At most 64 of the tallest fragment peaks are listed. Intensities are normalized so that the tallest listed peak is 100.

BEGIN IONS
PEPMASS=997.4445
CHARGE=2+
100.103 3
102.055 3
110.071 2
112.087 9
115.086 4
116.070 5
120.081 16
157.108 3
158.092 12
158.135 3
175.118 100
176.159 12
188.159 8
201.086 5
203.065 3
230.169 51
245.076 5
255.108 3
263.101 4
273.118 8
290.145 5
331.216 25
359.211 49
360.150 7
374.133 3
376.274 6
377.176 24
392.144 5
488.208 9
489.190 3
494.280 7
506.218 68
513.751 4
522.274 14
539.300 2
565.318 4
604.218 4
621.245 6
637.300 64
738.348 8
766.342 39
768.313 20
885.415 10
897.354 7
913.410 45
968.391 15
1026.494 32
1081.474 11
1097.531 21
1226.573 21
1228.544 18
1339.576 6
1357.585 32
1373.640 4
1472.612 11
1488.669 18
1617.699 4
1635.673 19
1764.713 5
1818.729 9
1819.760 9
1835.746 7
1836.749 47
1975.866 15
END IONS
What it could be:
1. (+229.16)-EYDEFLAEFDESDR | 99%
Calculated monoisotopic mass: 1992.8792 Da
Error: -2.4 ppm
Matched intensity: 86%
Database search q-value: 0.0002
Protein: Coactosin-like protein (NEMVEDRAFT_v1g170922, A7SI89)
Species: Nematostella vectensis
Measured neutral mass: 1992.874 Da
Residues whose order the peaks leave open: none
Ions assigned: imm E at 102.055; imm R-NH3 at 112.087; imm F at 120.081; y1-H2O at 157.108; y1-NH3 at 158.092; y1 at 175.118; int. AE at 201.086; int. SD at 203.065; cleaved tag at 230.169; int. DE at 245.076; int. FD at 263.101; y2-NH3 at 273.118; y2 at 290.145; a1 at 331.216; b1 at 359.211; y3-NH3 at 360.150; int. DEF-H2O at 374.133; y3 at 377.176; int. DEF at 392.144; y4-H2O at 488.208; y4-NH3 at 489.190; a2 at 494.280; y4 at 506.218; b2 at 522.274; y5-NH3 at 604.218; y5 at 621.245; b3 at 637.300; a4 at 738.348; b4 at 766.342; y6 at 768.313; a5 at 885.415; y7 at 897.354; b5 at 913.410; y8 at 968.391; b6 at 1026.494; y9 at 1081.474; b7 at 1097.531; b8 at 1226.573; y10 at 1228.544; y11-H2O at 1339.576; y11 at 1357.585; b9 at 1373.640; y12 at 1472.612; b10 at 1488.669; b11 at 1617.699; y13 at 1635.673; b13 at 1819.760

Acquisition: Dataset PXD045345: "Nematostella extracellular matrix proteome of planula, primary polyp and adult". The sample under study is from Nematostella vectensis. Sample conditions: material: decellularized mesoglea (extracellular matrix). Proteins were subjected to digestion with trypsin. The instrument was Q Exactive.